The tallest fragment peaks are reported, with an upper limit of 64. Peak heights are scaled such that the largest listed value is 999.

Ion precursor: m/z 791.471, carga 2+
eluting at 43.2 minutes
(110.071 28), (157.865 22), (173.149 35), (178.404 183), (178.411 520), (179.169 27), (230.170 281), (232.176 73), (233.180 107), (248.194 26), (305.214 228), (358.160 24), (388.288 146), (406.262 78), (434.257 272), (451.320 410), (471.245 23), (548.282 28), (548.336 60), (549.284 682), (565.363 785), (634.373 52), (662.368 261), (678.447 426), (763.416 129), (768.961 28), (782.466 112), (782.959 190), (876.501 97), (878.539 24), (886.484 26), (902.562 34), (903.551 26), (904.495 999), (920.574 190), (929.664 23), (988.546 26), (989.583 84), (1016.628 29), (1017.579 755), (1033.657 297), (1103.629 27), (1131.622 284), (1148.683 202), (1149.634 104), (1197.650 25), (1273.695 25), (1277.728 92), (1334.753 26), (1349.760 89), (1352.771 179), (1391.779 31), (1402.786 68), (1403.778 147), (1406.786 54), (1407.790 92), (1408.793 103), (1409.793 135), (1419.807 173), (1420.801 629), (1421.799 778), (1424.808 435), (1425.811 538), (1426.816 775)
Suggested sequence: [+304.2071]-EDLELINK[+304.2071] [95%]
Molecular formula: C58[13C]14H122N12[15N]4O22; Share of listed intensity explained: 52%; Bonds covered: 6 of 7; From protein: Mevalonate kinase (MVK, Q03426); Position in protein: 180-187
Peak assignments:
m/z 305.214: whole tag
m/z 358.160: internal DLE
m/z 406.262: a1
m/z 434.257: b1
m/z 451.320: y1
m/z 471.245: internal DLEL
m/z 548.336: y2-NH3
m/z 549.284: b2
m/z 565.363: y2
m/z 634.373: a3
m/z 662.368: b3
m/z 678.447: y3
m/z 782.466: precursor-H2O++
m/z 782.959: precursor-NH3++
m/z 876.501: a5
m/z 886.484: b5-H2O
m/z 902.562: y5-H2O
m/z 903.551: y5-NH3
m/z 904.495: b5
m/z 920.574: y5
m/z 989.583: a6
m/z 1016.628: y6-NH3
m/z 1017.579: b6
m/z 1033.657: y6
m/z 1103.629: a7
m/z 1131.622: b7
m/z 1148.683: y7

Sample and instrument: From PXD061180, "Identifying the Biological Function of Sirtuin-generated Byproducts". The biological material was derived from Homo sapiens. Proteolytic enzyme: trypsin. The mass spectrometer used was Orbitrap Fusion Lumos, with HCD as the fragmentation method.